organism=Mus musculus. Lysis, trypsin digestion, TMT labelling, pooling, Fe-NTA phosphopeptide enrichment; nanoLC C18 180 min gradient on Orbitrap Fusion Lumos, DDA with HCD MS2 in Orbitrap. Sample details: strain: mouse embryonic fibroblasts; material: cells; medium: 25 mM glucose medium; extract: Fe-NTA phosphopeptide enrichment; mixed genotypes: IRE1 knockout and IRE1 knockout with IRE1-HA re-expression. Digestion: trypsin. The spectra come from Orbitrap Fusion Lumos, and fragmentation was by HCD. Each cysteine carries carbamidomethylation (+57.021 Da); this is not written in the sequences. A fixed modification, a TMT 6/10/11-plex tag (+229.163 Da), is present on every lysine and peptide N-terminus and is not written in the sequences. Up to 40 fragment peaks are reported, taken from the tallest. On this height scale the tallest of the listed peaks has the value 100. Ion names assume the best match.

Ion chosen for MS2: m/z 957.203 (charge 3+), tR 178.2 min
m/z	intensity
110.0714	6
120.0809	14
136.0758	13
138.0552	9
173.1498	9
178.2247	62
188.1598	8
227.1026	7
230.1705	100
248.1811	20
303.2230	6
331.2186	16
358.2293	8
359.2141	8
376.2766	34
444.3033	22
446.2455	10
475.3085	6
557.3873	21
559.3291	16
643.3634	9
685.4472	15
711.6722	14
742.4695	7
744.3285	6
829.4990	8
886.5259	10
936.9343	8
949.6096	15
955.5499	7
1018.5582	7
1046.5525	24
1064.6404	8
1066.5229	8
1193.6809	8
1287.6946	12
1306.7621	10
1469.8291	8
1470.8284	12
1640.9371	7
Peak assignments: 136.0758 imm. Y, 230.1705 tag ion, 303.2230 a1, 331.2186 b1, 376.2766 y1, 444.3033 b2, 475.3085 y4²⁺, 557.3873 b3, 685.4472 b4, 742.4695 b5, 829.4990 b6, 886.5259 b7, 949.6096 y4, 1018.5582 a8, 1046.5525 b8, 1064.6404 y5, 1193.6809 y6, 1287.6946 b11, 1306.7621 y7, 1469.8291 y8, 1470.8284 y8 13C
Proposed peptides: {"TLLQGSGCLAGIYLEDSKEK": 0.99}
Modifications: only the fixed ones
Bond coverage: 15 of 19
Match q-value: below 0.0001
Protein: Plectin (Plec, Q9QXS1)
Protein positions: 3493-3512
Neutral mass: 2868.587 Da
Residues whose order the peaks leave open: L9-G11, S17-E19